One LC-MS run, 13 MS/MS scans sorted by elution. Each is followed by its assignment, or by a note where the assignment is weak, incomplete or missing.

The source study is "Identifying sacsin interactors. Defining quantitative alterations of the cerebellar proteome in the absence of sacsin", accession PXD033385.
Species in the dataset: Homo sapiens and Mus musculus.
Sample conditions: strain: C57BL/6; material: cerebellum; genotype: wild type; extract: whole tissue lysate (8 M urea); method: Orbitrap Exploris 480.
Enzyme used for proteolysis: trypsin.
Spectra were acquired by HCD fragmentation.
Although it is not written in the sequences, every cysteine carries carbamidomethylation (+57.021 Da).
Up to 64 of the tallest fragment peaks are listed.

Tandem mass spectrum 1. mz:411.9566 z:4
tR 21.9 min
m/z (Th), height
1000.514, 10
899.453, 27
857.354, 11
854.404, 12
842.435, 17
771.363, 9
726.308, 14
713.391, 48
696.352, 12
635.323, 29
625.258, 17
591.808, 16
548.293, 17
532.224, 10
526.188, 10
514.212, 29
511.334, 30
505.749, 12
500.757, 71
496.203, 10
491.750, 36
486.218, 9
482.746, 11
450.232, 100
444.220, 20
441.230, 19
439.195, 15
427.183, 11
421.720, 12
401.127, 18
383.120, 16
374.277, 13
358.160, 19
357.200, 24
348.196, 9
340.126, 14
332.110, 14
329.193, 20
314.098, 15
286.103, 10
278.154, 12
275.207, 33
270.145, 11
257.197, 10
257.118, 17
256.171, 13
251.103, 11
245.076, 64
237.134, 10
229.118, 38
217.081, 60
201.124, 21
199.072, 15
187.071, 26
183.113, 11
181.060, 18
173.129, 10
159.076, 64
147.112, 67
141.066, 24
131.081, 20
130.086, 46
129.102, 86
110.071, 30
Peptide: IDESSLTGESDHVKK, confident
Modifications: none | Matched intensity: 80%
Fragment matches: 450.232 y8^2 | 129.102 y1-18 | 500.757 y9^2 | 147.112 y1 | 159.076 internal TG | 245.076 internal DE | 217.081 internal ES | 713.391 y6 | 130.086 y1-17 | 229.118 b2 | 491.750 y9-18^2 | 275.207 y2 | 511.334 y4 | 110.071 Imm-H | 514.212 b5-18 | 635.323 y12-18^2 | 899.453 y8 | 187.071 internal GE | 141.066 internal TG-18 | 357.200 y6^2 | 201.124 a2 | 131.081 internal TG-28 | 358.160 b3 | 441.230 y8-18^2 | 842.435 y7 | 548.293 y10-18^2 | 591.808 y11-18^2 | 314.098 internal DES-18 | 199.072 internal ES-18 | 439.195 internal SDHV | 340.126 internal SDH | 332.110 internal DES | 374.277 y3 | 256.171 y4^2 | 421.720 y7^2 | 427.183 b4-18 | 532.224 b5 | 257.197 y2-18 | 237.134 internal HV | 348.196 y6-18^2

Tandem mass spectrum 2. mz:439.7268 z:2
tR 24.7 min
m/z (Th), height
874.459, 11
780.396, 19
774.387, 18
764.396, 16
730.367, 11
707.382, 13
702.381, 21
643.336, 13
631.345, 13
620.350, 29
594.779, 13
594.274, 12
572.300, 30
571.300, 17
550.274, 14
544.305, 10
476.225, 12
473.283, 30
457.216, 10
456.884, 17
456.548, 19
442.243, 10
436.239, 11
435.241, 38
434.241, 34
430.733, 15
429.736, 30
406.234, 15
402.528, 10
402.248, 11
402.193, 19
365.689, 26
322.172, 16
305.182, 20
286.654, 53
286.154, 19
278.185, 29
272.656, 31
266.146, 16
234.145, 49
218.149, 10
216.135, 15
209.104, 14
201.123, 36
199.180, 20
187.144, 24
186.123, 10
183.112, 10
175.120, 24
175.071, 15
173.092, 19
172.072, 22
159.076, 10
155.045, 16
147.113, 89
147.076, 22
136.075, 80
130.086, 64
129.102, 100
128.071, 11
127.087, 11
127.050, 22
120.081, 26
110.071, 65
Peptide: NGSFANLR, fairly confident
Modifications: none | Matched intensity: 12%
Fragment matches: 473.283 y4 | 620.350 y5 | 120.081 Imm-F | 175.120 y1 | 172.072 b2 | 764.396 y7 | 155.045 b2-17 | 707.382 y6 | 402.248 y3

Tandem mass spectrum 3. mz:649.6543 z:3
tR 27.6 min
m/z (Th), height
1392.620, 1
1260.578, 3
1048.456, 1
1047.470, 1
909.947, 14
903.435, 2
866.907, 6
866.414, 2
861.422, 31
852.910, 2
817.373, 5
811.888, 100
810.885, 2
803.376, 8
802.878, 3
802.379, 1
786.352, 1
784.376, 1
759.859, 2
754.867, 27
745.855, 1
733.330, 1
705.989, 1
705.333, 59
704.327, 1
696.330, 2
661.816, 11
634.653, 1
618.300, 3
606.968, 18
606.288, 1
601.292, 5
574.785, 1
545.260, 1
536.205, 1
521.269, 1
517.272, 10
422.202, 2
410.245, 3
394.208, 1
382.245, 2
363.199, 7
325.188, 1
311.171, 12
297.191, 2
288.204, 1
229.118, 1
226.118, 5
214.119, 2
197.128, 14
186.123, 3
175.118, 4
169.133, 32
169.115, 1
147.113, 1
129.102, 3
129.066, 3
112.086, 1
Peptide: GAPVNVSSSDLTGRQDTSR, confident
Modifications: none | Matched intensity: 89% | Species: Mus musculus
Fragment matches: 811.888 y15^2 | 705.333 y13^2 | 169.133 internal PV-28 | 861.422 y16^2 | 754.867 y14^2 | 606.968 y17^3 | 909.947 y17^2 | 197.128 internal PV | 311.171 internal PVN | 661.816 y12^2 | 517.272 y9^2 | 803.376 y15-17^2 | 363.199 y3 | 226.118 b3 | 175.118 y1 | 802.878 y15-18^2 | 186.123 internal VN-28 | 618.300 y11^2 | 129.066 b2 | 696.330 y13-18^2 | 214.119 internal VN | 422.202 b5-17 | 852.910 y16-17^2 | 903.435 y8-17 | 297.191 a4 | 745.855 y14-18^2 | 606.288 y5 | 802.379 y7-17 | 325.188 b4 | 574.785 y10^2 | 229.118 internal DL | 1392.620 y13-17 | 784.376 b16-17^2 | 521.269 b6-17 | 112.086 Imm-R-17

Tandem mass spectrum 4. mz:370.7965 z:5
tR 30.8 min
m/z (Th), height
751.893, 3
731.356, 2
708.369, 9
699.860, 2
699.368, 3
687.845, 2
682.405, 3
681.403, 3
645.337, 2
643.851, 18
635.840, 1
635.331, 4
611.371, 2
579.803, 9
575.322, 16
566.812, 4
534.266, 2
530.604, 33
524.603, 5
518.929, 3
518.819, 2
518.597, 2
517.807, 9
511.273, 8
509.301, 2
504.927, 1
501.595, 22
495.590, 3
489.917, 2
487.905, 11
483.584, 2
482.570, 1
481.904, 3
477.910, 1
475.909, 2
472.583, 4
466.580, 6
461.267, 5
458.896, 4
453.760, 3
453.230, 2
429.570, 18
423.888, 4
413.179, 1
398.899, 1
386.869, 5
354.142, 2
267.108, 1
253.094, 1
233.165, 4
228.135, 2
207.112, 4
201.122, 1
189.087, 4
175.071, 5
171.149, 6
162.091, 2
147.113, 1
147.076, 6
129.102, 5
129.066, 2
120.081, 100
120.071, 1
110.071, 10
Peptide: IFSSEHDIFRESVRK, confident
Modifications: none | Matched intensity: 70% | Species: Mus musculus
Fragment matches: 120.081 Imm-F | 530.604 y13^3 | 501.595 y12^3 | 429.570 y10^3 | 643.851 y10^2 | 575.322 y9^2 | 110.071 Imm-H | 517.807 y8^2 | 708.369 y11^2 | 147.076 internal SS-28 | 461.267 y7^2 | 175.071 internal SS | 129.102 y1-18 | 472.583 y11^3 | 233.165 a2 | 566.812 y9-17^2 | 635.331 y10-17^2 | 751.893 y12^2 | 699.368 y11-18^2 | 354.142 internal SEH | 509.301 y8-17^2 | 699.860 y11-17^2 | 147.113 y1 | 267.108 internal EH | 253.094 internal HD

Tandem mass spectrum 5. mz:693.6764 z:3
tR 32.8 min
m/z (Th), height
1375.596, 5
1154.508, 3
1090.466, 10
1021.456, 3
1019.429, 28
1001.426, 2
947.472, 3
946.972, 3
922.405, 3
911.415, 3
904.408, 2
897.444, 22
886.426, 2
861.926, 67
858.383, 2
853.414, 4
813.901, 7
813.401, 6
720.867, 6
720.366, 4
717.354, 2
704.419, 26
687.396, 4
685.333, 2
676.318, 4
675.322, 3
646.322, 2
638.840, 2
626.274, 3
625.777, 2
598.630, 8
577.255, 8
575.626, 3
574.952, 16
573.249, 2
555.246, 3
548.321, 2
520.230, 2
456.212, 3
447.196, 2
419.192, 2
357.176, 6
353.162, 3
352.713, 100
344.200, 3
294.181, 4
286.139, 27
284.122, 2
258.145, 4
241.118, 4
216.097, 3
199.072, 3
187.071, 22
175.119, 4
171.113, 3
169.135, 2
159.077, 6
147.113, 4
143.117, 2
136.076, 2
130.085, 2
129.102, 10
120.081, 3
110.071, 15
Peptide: DAVAPGEYKAEEDPRLYR, fairly confident
Modifications: none | Matched intensity: 67% | Species: Mus musculus
Fragment matches: 352.713 y5^2 | 861.926 y14^2 | 286.139 b3 | 704.419 y5 | 897.444 y15^2 | 187.071 b2 | 598.630 y15^3 | 813.901 y13^2 iso1 | 159.077 a2 | 813.401 y13^2 | 720.867 y11^2 iso1 | 357.176 b4 | 1375.596 b13 | 687.396 y5-17 | 720.366 y11^2 | 853.414 y14-17^2 | 175.119 y1 | 258.145 a3 | 947.472 y16^2 iso1 | 344.200 y5-17^2 | 946.972 y16^2 | 171.113 internal AV | 143.117 internal AV-28 | 646.322 internal PGEYKA | 136.076 Imm-Y | 638.840 y10^2 | 284.122 internal PGE

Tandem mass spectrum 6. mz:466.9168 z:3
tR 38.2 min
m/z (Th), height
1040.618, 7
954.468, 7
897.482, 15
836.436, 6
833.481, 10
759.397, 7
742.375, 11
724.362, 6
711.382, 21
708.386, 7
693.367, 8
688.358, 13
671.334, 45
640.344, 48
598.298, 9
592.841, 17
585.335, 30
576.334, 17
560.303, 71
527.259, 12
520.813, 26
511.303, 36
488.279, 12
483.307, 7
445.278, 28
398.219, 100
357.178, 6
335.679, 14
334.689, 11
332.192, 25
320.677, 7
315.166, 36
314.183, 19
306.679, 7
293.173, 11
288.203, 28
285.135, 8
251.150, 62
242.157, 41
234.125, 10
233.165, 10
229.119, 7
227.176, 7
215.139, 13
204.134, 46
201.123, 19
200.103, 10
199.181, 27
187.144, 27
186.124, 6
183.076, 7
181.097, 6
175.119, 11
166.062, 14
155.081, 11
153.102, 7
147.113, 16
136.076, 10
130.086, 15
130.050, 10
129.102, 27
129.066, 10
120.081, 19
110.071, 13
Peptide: IHFIEAQDLQGK, confident
Modifications: none | Matched intensity: 64%
Fragment matches: 398.219 b3 | 560.303 y5 | 251.150 b2 | 640.344 b5 | 204.134 y2 | 671.334 y6-17 | 315.166 y3-17 | 511.303 b4 | 445.278 y4 | 129.102 y1-18 | 332.192 y3 | 711.382 b6 | 120.081 Imm-F | 201.123 internal DL-28 | 314.183 y3-18 | 147.113 y1 | 130.086 y1-17 | 335.679 y6-18^2 | 110.071 Imm-H | 688.358 y6 | 527.259 internal HFIE | 742.375 y7-17 | 200.103 internal AQ | 285.135 internal HF | 693.367 b6-18 | 483.307 a4 | 759.397 y7 | 954.468 b8 | 320.677 b5^2 | 229.119 internal DL | 357.178 internal QDL | 186.124 y2-18

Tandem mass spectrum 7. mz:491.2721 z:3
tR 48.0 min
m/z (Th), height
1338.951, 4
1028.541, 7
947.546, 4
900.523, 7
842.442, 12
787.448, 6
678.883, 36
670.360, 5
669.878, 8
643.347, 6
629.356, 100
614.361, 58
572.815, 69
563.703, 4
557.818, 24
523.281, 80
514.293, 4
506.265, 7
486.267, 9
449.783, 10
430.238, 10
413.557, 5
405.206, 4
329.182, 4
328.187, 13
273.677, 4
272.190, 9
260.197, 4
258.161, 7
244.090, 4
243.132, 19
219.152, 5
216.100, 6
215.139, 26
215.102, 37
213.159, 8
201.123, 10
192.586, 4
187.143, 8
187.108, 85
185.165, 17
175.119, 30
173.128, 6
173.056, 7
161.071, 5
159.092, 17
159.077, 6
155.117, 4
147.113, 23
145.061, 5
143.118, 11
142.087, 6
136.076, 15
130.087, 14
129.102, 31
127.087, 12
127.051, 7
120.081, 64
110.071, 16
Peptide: DVLVWSNDRVIR, confident
Modifications: none | Matched intensity: 51%
Fragment matches: 629.356 y10^2 | 187.108 a2 | 523.281 y8^2 | 572.815 y9^2 | 215.102 b2 | 678.883 y11^2 | 175.119 y1 | 159.092 Imm-W | 185.165 internal VL-28 | 328.187 b3 | 842.442 y7-17 | 430.238 y7^2 | 272.190 y4^2 | 213.159 internal VL

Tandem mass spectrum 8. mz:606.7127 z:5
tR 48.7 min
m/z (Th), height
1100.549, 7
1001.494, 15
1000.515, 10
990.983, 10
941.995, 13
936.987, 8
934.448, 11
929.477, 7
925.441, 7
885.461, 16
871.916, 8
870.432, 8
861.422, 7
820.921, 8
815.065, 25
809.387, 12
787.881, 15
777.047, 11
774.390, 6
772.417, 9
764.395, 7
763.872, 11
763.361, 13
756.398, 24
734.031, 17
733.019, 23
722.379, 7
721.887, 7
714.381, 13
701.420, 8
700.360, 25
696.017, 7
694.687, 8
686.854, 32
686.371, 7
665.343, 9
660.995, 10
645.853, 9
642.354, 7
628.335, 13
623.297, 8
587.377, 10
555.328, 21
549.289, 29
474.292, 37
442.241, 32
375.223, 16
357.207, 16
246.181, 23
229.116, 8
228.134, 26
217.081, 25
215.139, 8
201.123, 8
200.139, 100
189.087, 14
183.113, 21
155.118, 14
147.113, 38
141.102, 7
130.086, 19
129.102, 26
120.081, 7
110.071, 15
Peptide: DRVALSNMNVIDRKPYPDDENLVEVK, confident
Modifications: none | Matched intensity: 35%
Fragment matches: 147.113 y1 | 474.292 y4 | 442.241 b4 | 129.102 y1-18 | 815.065 b21^3 | 756.398 b7 | 246.181 y2 | 555.328 b5 | 130.086 y1-17 | 734.031 b19^3 | 375.223 y3 | 1001.494 b9 | 777.047 b20^3 | 587.377 y5 | 936.987 b16^2 | 701.420 y6 | 642.354 b6 | 764.395 y13-18^2 | 1100.549 b10

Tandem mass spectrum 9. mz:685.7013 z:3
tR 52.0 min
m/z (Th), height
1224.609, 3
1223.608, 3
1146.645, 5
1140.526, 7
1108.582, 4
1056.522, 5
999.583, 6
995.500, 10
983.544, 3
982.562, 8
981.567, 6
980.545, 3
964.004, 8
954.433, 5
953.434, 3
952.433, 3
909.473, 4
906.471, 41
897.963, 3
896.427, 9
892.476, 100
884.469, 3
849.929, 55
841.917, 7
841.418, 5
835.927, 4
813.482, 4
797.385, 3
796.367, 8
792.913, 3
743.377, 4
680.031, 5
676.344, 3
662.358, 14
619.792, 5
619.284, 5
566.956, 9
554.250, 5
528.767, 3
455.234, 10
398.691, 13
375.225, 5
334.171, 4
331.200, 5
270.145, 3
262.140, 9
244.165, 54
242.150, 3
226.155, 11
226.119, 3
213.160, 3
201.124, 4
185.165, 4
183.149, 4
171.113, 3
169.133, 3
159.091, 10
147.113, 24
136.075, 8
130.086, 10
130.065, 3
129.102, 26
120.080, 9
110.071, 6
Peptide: MREHLELFWSRVNIPK, confident
Modifications: none | Matched intensity: 58%
Fragment matches: 849.929 b13^2 | 244.165 y2 | 906.471 b14^2 | 129.102 y1-18 | 147.113 y1 | 398.691 b6^2 | 226.155 y2-18 | 159.091 Imm-W | 455.234 b7^2 | 130.086 y1-17 | 120.080 Imm-F | 982.562 y8-17 | 796.367 b6 | 841.917 b13-17^2 iso1 | 110.071 Imm-H | 999.583 y8 | 981.567 y8-18 | 841.418 b13-17^2 | 680.031 precursor-17^3 | 554.250 b4 | 1146.645 y9 | 1056.522 b8 | 909.473 b7 | 334.171 b5^2 | 813.482 y7 | 743.377 b11^2 | 884.469 y14^2 | 1224.609 b9-18 | 897.963 b14-17^2 | 792.913 b12^2 | 528.767 b8^2

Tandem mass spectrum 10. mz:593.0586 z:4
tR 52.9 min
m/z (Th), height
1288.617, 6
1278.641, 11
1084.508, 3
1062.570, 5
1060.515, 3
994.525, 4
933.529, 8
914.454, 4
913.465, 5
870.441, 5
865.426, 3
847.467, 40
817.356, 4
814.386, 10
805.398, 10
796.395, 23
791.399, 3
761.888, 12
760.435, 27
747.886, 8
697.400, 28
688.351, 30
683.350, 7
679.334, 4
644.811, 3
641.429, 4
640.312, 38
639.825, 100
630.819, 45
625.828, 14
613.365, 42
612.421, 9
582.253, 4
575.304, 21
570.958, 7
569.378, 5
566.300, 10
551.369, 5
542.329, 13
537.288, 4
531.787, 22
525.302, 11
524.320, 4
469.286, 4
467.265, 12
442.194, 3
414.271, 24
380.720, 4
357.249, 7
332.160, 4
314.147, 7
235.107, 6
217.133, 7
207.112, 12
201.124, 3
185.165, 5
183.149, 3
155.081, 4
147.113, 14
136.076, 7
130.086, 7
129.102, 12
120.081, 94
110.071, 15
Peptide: IRGAALDVHESEPFSFAQGPLK, confident
Modifications: none | Matched intensity: 78%
Fragment matches: 639.825 b12^2 | 120.081 Imm-F | 630.819 b12-18^2 | 613.365 y6 | 847.467 y8 | 688.351 b13^2 | 697.400 b7 | 760.435 y7 | 414.271 y4 | 796.395 b15-18^2 | 531.787 b10^2 | 575.304 b11^2 | 110.071 Imm-H | 147.113 y1 | 542.329 y5 | 129.102 y1-18 | 467.265 b9^2 | 207.112 internal FS-28 | 761.888 b14^2 | 1278.641 b12 | 525.302 y5-17 | 805.398 b15^2 | 566.300 b11-18^2 | 933.529 b9 | 130.086 y1-17 | 357.249 y3 | 235.107 internal FS | 1062.570 b10 | 537.288 y10-18^2 | 155.081 internal GP | 994.525 y9 | 380.720 y7^2 | 332.160 internal PFS | 914.454 b17^2 | 469.286 b5

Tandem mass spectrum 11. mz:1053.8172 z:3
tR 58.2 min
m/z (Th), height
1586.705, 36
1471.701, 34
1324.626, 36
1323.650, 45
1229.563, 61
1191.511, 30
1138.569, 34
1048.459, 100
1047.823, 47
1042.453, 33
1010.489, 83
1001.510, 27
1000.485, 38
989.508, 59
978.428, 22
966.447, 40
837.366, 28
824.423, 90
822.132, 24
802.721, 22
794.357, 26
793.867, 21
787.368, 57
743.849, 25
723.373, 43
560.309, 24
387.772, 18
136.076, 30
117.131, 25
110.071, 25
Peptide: LNWDDRTVNDLEDSYGQQWTYEQRK, fairly confident
Modifications: none | Matched intensity: 62%
Fragment matches: 824.423 y6 | 1010.489 y7 | 1229.563 b10 | 787.368 y12^2 | 1047.823 precursor-18^3 | 1323.650 y10 | 723.373 y5 | 1000.485 b8 | 1324.626 b11-18 | 1586.705 b13 | 1138.569 y8 | 1471.701 b12 | 136.076 Imm-Y | 837.366 b14^2 | 743.849 y11^2 | 560.309 y4 | 793.867 b13^2

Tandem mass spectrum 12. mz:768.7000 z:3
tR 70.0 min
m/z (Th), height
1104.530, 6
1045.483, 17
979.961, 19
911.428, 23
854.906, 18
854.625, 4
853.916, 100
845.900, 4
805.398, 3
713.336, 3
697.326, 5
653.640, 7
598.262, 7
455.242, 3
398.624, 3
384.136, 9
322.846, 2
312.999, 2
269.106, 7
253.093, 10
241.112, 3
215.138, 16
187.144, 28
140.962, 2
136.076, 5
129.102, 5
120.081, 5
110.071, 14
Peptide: TIMHDPFAMRPFFGYNFGR, fairly confident
Modifications: none | Matched intensity: 87% | Species: Mus musculus
Fragment matches: 853.916 y14^2 | 187.144 a2 | 911.428 y15^2 | 979.961 y16^2 | 1045.483 y17^2 | 215.138 b2 | 110.071 Imm-H | 253.093 internal HD | 384.136 internal MHD | 598.262 b5 | 269.106 internal MH | 653.640 y16^3 | 1104.530 y9 | 120.081 Imm-F | 136.076 Imm-Y | 697.326 y17^3 | 713.336 y6 | 241.112 internal MH-28 | 805.398 y13^2

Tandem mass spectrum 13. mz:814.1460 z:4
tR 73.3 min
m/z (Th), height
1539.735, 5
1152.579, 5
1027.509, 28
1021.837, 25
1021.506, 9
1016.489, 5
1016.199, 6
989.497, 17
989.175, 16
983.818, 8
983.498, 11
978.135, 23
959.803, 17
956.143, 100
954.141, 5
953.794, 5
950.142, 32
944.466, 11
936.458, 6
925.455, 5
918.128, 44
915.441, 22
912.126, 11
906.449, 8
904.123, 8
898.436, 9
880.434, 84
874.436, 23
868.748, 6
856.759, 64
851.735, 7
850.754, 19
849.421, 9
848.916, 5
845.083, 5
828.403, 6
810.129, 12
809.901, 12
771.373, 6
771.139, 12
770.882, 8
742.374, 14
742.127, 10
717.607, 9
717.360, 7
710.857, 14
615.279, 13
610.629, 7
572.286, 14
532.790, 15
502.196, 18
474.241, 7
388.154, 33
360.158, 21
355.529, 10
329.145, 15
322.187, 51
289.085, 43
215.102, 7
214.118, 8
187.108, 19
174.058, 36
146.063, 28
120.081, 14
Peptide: (ac)-MDVNLAPLRAWDDFFPGSDRFARPDFR, tentative / (ac)-MDVNIAPLRAWDDFFPGSDRFARPDFR, doubtful
These differ only by I and L, which have the same mass.
Fragment matches, taking the likeliest candidate: 956.143 y24^3 | 880.434 y22^3 | 856.759 y21^3 | 322.187 y2 | 918.128 y23^3 | 289.085 b2 | 174.058 b1 | 388.154 b3 | 146.063 a1 | 1027.509 y26^3 | 978.135 b25^3 | 915.441 y15^2 | 360.158 a3 | 187.108 internal DV-28 | 502.196 b4 | 989.175 y25^3 | 532.790 y8^2 | 329.145 internal DVN | 120.081 Imm-F | 572.286 y14^3 | 742.374 y25^4 iso1 | 710.857 y12^2 | 615.279 b5 | 771.139 y26^4 iso1 | 355.529 y8^3 | 742.127 y25^4 | 717.607 y24^4 iso1 | 849.421 y14-18^2 iso1 | 770.882 y26^4 | 214.118 internal VN | 610.629 y15^3 | 474.241 y12^3 | 717.360 y24^4 | 215.102 internal DV | 848.916 y14-18^2 | 1539.735 b13